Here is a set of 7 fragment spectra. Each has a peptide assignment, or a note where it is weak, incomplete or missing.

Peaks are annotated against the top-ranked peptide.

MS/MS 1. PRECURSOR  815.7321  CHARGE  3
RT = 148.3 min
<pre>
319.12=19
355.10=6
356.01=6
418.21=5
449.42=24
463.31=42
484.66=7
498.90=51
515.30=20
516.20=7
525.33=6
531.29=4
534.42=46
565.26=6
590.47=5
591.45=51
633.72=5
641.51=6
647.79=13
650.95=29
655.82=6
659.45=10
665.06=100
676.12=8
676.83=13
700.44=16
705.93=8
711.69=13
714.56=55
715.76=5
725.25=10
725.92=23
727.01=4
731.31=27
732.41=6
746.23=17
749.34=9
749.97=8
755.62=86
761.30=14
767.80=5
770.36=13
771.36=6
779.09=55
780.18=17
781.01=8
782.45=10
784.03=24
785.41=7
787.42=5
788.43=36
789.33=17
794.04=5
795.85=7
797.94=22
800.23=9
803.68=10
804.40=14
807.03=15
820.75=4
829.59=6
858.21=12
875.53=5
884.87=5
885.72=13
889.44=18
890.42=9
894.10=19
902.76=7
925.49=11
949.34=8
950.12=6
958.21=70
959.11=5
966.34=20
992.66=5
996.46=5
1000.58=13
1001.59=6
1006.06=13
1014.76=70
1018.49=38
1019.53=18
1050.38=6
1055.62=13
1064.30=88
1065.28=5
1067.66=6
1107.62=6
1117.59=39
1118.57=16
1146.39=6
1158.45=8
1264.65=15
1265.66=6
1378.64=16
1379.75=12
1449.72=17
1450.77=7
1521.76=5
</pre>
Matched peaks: {"319.12": "y2", "418.21": "y3", "531.29": "y4", "659.45": "y5", "889.44": "y7", "1018.49": "y8", "1117.59": "y9", "1264.65": "y10", "1378.64": "y11", "1449.72": "y12", "725.25": "y12++", "761.30": "y13++", "858.21": "y15++", "966.34": "y17++", "515.30": "b3", "731.31": "b5", "925.49": "b7", "463.31": "b7++", "996.46": "b8", "498.90": "b8++", "1067.66": "b9", "534.42": "b9++", "591.45": "b10++", "665.06": "b11++", "714.56": "b12++", "779.09": "b13++", "894.10": "b15++", "958.21": "b16++", "1014.76": "b17++", "1064.30": "b18++", "755.62": "b19+++", "655.82": "b11-H2O++", "788.43": "y6 or b6", "516.20": "b3 13C", "732.41": "b5 13C", "890.42": "y7 13C", "1019.53": "y8 13C", "1118.57": "y9 13C", "1265.66": "y10 13C", "1379.75": "y11 13C", "1450.77": "y12 13C"}
Peptide call: [TMT6plex]-GIDSEGHAANFVETEQIVHY
Assignment confidence: 99%
Mods: a TMT 6/10/11-plex tag on the N-terminus
Protein match: Phosphatidylinositol-3-phosphatase SAC1 (Sacm1l, Q9ES21)
Organism: Rattus norvegicus

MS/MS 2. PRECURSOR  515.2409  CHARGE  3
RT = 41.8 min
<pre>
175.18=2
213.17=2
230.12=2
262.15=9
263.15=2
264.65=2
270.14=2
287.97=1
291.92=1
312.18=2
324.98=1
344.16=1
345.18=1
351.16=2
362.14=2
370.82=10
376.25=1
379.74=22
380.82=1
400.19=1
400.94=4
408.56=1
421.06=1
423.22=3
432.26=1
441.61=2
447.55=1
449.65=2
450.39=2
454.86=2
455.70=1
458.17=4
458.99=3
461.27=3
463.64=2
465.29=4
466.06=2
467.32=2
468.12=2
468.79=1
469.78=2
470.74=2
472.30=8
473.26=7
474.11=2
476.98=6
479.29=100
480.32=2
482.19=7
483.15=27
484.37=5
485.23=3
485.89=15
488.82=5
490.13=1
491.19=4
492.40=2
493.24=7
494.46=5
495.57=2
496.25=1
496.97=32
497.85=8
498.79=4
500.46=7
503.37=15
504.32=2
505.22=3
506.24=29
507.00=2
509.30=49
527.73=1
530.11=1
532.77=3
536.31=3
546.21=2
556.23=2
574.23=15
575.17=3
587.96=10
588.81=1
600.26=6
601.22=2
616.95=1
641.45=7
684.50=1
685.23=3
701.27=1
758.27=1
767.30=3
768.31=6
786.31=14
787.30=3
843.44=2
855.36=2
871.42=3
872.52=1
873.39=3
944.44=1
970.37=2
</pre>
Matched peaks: {"472.30": "y3", "600.26": "y4", "379.74": "y6++", "873.39": "y7", "485.89": "y8++", "536.31": "y9++", "574.23": "b3", "786.31": "b5", "843.44": "b6", "370.82": "y6-H2O++", "509.30": "parent-H2O+++", "575.17": "b3 13C", "601.22": "y4 13C", "787.30": "b5 13C"}
Peptide call: [TMT6plex]-NETPDGTQC[Carbamidomethyl]HR
Assignment confidence: 99%
Mods: a TMT 6/10/11-plex tag on the N-terminus and carbamidomethylation on C9
Protein match: NADH dehydrogenase [ubiquinone] 1 alpha subcomplex subunit 11 (Ndufa11, Q80W89)
Organism: Rattus norvegicus

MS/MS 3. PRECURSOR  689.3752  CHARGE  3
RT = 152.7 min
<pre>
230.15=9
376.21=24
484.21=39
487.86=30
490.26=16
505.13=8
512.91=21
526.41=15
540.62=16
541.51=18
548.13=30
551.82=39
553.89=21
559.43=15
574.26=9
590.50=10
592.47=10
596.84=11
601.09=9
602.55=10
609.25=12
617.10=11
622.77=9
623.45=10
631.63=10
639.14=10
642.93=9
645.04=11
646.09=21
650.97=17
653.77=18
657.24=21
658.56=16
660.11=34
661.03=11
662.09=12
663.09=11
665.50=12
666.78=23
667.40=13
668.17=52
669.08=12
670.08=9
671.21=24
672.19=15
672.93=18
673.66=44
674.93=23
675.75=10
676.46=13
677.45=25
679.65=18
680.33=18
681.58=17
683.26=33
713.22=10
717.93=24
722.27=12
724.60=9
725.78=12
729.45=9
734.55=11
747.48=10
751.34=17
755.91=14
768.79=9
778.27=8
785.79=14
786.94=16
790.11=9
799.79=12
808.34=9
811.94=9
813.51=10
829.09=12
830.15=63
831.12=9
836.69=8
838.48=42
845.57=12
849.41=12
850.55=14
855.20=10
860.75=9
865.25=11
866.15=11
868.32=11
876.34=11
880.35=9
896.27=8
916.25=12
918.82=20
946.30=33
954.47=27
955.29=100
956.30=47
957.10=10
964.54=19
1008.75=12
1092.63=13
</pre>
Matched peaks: {"376.21": "y1", "551.82": "y7++", "724.60": "y10++", "845.57": "y12++", "490.26": "b2", "849.41": "b5", "964.54": "b6", "526.41": "b7++ or y11+++", "683.26": "parent-H2O+++"}
Peptide call: [TMT6plex]-FLEDDDSLEQIRK[TMT6plex]
Assignment confidence: 55%
Close rivals: other [45%]

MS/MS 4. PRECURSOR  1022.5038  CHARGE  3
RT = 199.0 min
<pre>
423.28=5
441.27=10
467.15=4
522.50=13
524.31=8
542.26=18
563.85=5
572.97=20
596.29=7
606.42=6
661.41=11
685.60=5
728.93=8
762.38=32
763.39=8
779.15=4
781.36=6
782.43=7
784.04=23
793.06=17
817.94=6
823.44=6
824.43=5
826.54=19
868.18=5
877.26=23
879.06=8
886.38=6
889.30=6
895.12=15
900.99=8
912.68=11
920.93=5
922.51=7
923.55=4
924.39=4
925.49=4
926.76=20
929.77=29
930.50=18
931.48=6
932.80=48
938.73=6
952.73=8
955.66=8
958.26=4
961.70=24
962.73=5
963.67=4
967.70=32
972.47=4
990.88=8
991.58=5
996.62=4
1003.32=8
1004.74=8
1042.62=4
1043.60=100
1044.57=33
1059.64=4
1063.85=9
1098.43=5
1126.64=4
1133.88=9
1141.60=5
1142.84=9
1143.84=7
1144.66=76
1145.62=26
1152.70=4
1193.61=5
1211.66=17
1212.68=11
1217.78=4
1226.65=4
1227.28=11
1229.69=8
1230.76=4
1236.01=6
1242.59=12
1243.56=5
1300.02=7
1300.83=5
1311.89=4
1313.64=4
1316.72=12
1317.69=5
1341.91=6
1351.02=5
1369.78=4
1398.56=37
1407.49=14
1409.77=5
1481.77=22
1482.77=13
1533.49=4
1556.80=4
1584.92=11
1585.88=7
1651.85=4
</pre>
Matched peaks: {"596.29": "y5", "782.43": "y7", "1141.60": "y11", "1242.59": "y12", "1313.64": "y13", "1481.77": "y15", "661.41": "b4", "762.38": "b5", "930.50": "b7", "1043.60": "b8", "522.50": "b8++", "1144.66": "b9", "572.97": "b9++", "1369.78": "b11", "1584.92": "b13", "793.06": "b13++", "877.26": "b15++", "912.68": "b16++", "1063.85": "b19++", "1142.84": "b21++", "1407.49": "b26++", "922.51": "y9-H2O", "1126.64": "b9-H2O", "1133.88": "b21-H2O++", "1226.65": "b23-H2O++", "1398.56": "b26-H2O++", "1556.80": "a13", "763.39": "b5 13C", "923.55": "y9-H2O 13C", "931.48": "b7 13C", "1044.57": "b8 13C", "1145.62": "b9 13C", "1243.56": "y12 13C", "1482.77": "y15 13C", "1585.88": "b13 13C"}
Peptide call: [TMT6plex]-DSTQTPAITPQSQPAATNSSASVETLSF
Assignment confidence: 90%
Mods: a TMT 6/10/11-plex tag on the N-terminus
Protein match: Carnitine O-palmitoyltransferase 2, mitochondrial (Cpt2, P18886)
Organism: Rattus norvegicus

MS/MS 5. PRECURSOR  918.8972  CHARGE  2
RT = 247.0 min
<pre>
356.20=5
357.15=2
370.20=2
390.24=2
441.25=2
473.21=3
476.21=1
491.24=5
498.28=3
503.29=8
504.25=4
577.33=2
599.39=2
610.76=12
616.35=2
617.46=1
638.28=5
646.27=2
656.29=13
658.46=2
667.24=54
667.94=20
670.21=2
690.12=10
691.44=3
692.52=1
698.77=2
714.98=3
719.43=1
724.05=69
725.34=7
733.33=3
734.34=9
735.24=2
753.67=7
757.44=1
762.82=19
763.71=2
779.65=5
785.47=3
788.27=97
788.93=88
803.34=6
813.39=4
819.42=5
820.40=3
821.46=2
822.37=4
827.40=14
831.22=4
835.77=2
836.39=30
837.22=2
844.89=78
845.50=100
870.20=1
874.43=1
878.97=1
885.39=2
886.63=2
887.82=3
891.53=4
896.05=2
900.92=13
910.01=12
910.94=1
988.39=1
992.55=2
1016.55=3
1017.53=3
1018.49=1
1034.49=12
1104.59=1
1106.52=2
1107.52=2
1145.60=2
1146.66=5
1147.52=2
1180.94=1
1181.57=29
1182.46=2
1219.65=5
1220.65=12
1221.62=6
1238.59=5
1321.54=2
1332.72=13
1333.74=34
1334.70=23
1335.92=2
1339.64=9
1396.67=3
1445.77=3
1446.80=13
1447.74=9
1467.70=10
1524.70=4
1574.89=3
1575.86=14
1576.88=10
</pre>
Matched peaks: {"498.28": "y5", "656.29": "y7", "803.34": "y8", "733.33": "b5", "1034.49": "b7", "1181.57": "b8", "1238.59": "b9", "1339.64": "b10", "1396.67": "b11", "1467.70": "b12", "1524.70": "b13", "638.28": "y7-H2O", "785.47": "y8-H2O", "1016.55": "b7-H2O", "1220.65": "b9-H2O", "503.29": "a3", "891.53": "a6", "910.01": "parent-H2O++", "1182.46": "b8 13C", "1221.62": "b9-H2O 13C"}
Peptide call: [TMT6plex]-GEDDSWDFGTGAGFF
Assignment confidence: 90%
Mods: a TMT 6/10/11-plex tag on the N-terminus
Protein match: S-formylglutathione hydrolase (Esd, B0BNE5)
Organism: Rattus norvegicus

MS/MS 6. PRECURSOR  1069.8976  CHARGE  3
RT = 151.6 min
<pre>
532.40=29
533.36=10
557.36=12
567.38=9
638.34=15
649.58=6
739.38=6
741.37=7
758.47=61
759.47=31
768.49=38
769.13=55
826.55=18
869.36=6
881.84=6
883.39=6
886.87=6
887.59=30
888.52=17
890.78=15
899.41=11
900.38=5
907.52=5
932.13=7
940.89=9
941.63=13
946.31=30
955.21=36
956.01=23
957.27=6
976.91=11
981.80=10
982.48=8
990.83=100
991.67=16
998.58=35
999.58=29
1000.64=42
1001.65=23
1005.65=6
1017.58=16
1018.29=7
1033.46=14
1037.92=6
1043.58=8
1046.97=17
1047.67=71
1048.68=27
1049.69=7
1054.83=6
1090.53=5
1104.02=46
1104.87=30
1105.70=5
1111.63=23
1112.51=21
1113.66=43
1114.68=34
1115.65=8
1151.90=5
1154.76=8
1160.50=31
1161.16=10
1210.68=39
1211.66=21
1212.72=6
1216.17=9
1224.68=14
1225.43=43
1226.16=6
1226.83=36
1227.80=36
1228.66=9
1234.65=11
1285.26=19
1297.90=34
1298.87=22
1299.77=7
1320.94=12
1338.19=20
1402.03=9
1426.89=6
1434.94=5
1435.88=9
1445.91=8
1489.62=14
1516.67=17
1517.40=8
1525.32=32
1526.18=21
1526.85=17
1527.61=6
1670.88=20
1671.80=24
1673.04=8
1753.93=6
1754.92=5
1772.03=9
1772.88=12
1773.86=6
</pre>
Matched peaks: {"532.40": "y2", "758.47": "y4", "887.59": "y5", "1000.64": "y6", "1113.66": "y7", "557.36": "y7++", "1226.83": "y8", "1297.90": "y9", "1434.94": "y10", "768.49": "y11++", "890.78": "y13++", "1234.65": "y19++", "1402.03": "y22++", "567.38": "b3", "638.34": "b4", "739.38": "b5", "899.41": "b6", "1111.63": "b8", "1210.68": "b9", "1426.89": "b11", "1670.88": "b13", "990.83": "b16++", "1046.97": "b17++", "1104.02": "b18++", "1160.50": "b19++", "1224.68": "b20++", "1516.67": "b23++", "1753.93": "b14-H2O", "955.21": "y14++ or b15++", "998.58": "y15++ or b7", "533.36": "y2 13C", "759.47": "y4 13C", "888.52": "y5 13C", "900.38": "b6 13C", "1001.65": "y6 13C", "1112.51": "b8 13C", "1114.68": "y7 13C", "1211.66": "b9 13C", "1298.87": "y9 13C", "1671.80": "b13 13C", "1754.92": "b14-H2O 13C"}
Peptide call: [TMT6plex]-SSYATC[Carbamidomethyl]VLVSEEDTHAIIIEPEK[TMT6plex]R with an M+2 precursor
Assignment confidence: 99%
Mods: a TMT 6/10/11-plex tag on the N-terminus, carbamidomethylation on C6 and a TMT 6/10/11-plex tag on K23
Protein match: Fructose-1,6-bisphosphatase 1 (Fbp1, P19112)
Organism: Rattus norvegicus

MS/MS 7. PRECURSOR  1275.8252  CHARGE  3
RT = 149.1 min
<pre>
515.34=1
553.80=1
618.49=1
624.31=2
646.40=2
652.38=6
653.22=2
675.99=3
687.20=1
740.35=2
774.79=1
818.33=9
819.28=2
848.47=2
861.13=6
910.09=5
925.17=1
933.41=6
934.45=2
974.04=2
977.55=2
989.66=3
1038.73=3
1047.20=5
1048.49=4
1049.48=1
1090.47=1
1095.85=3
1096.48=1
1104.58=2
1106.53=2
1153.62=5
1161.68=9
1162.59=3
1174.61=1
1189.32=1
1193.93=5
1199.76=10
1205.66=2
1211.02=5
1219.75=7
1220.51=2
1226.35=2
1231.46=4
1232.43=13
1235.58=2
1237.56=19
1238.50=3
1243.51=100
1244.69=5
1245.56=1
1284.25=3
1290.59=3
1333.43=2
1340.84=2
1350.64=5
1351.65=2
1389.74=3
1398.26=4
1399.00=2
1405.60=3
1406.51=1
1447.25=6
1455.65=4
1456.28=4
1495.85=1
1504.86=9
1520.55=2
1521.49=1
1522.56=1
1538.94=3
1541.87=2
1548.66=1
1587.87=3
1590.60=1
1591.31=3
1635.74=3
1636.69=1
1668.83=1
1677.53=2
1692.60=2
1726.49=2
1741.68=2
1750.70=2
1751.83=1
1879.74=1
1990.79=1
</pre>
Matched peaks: {"646.40": "y5", "818.33": "y7", "933.41": "y8", "1048.49": "y9", "1290.59": "y11", "1405.60": "y12", "1520.55": "y13", "1750.70": "y15", "1879.74": "y16", "1587.87": "y27++", "652.38": "b4", "848.47": "b6", "977.55": "b7", "1350.64": "b10", "675.99": "b10++", "910.09": "b14++", "974.04": "b15++", "1038.73": "b16++", "1095.85": "b17++", "1153.62": "b18++", "1211.02": "b19++", "1389.74": "b22++", "1447.25": "b23++", "1504.86": "b24++", "1232.43": "b30+++", "861.13": "b14-H3PO4++", "989.66": "b16-H3PO4++", "1047.20": "b17-H3PO4++", "1219.75": "b20-H3PO4++", "1284.25": "b21-H3PO4++", "1398.26": "b23-H3PO4++", "1455.65": "b24-H3PO4++", "1541.87": "b26-H3PO4++", "1199.76": "b30-H3PO4+++", "1243.51": "parent-H3PO4+++", "653.22": "b4 13C", "819.28": "y7 13C", "934.45": "y8 13C", "1049.48": "y9 13C", "1351.65": "b10 13C", "1406.51": "y12 13C", "1521.49": "y13 13C", "1751.83": "y15 13C"}
Peptide call: [TMT6plex]-DLGHPVEEEDES[Phospho]GDQEDDDDELDDGDRDQDI
Assignment confidence: 98%
Mods: a TMT 6/10/11-plex tag on the N-terminus and phosphorylation on S12
Protein match: General vesicular transport factor p115 (Uso1, P41542)
Organism: Rattus norvegicus

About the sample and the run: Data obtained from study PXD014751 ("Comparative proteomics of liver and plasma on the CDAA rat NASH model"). The analysed material came from Rattus norvegicus. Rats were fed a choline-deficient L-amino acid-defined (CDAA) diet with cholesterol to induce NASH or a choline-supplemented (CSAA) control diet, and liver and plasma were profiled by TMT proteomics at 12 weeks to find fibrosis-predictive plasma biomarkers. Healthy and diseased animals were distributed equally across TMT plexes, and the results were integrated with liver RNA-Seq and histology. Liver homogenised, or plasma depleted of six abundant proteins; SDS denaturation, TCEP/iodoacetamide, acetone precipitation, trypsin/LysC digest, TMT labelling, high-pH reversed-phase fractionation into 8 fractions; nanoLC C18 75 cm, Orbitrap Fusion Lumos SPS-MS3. Proteolysis: trypsin. The spectra come from Orbitrap Fusion Lumos, and fragmentation was by CID. The fragment scans are low resolution (about ±0.5 m/z).